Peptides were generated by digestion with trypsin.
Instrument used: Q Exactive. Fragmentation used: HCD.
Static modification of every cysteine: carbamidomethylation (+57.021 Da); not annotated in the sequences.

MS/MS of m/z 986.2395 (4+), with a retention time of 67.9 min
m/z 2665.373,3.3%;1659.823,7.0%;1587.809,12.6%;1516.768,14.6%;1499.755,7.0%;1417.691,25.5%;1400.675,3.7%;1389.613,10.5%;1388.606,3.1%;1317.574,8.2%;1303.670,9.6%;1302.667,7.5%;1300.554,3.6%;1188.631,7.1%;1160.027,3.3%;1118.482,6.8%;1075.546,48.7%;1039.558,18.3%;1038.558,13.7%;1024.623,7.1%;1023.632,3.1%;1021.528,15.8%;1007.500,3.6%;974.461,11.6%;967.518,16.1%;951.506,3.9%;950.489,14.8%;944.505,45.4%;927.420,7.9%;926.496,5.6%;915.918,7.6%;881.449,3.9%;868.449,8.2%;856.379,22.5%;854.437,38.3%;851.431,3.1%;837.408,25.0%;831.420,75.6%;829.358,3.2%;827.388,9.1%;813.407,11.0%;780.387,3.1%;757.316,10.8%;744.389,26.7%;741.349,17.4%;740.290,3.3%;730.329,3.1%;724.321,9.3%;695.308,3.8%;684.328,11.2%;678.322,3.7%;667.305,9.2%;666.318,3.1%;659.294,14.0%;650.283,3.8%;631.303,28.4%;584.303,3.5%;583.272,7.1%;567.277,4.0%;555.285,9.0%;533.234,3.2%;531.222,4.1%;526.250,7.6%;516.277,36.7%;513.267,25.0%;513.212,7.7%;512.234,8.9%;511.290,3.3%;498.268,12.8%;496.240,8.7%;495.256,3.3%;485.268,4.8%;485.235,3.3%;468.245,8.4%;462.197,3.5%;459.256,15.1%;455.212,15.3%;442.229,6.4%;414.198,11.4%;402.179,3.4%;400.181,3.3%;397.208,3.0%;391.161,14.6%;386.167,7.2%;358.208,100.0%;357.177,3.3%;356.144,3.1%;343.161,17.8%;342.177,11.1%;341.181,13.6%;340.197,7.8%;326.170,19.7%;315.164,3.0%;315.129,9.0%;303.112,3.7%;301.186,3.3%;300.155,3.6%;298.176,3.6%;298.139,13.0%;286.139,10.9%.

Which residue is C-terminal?
The residue is lysine (K).

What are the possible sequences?
AVENVNNIIAPEVEGMNVFDQAAVDNLMISLDGTPNK
Est. probability: 99%
Competing matches: nothing close

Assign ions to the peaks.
[(286.14, "internal VEG"), (298.14, "internal APE"), (300.16, "b3"), (303.11, "internal GMN"), (315.13, "internal DQA"), (326.17, "internal PEV"), (340.20, "y3-H2O"), (341.18, "y3-NH3"), (342.18, "internal NNI"), (343.16, "internal VEN"), (357.18, "internal AAVD"), (358.21, "y3"), (386.17, "internal DQAA"), (391.16, "internal FDQ"), (397.21, "internal APEV"), (400.18, "internal AVDN"), (402.18, "internal GMNV"), (414.20, "b4"), (442.23, "y4-NH3"), (455.21, "internal PEVE"), (459.26, "y4"), (462.20, "internal FDQA"), (485.27, "a5"), (495.26, "b5-H2O"), (496.24, "b5-NH3"), (498.27, "y5-H2O"), (512.23, "internal PEVEG"), (513.27, "b5"), (516.28, "y5"), (631.30, "y6"), (724.32, "b7-NH3"), (741.35, "b7"), (744.39, "y7"), (813.41, "y8-H2O"), (831.42, "y8"), (837.41, "b8-NH3"), (854.44, "b8"), (926.50, "y9-H2O"), (944.51, "y9"), (950.49, "b9-NH3"), (967.52, "b9"), (1021.53, "b10-NH3"), (1038.56, "b10"), (1075.55, "y10"), (1188.63, "y11"), (1302.67, "y12"), (1303.67, "y12 13C"), (1400.68, "y13-NH3"), (1417.69, "y13"), (1516.77, "y14"), (1587.81, "y15")]

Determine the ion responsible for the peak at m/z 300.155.
The m/z 300.155 peak is b3, meaning the first 3 residues (AVE), charge 1+.

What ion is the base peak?
mz=358.208; ion=y3; description=the last 3 residues (PNK), charge 1+

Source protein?
Enolase (eno, A3DBQ5, Acetivibrio thermocellus), residues 70 to 106.

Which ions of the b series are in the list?
b3, b4, b5, b7, b8, b9 and b10.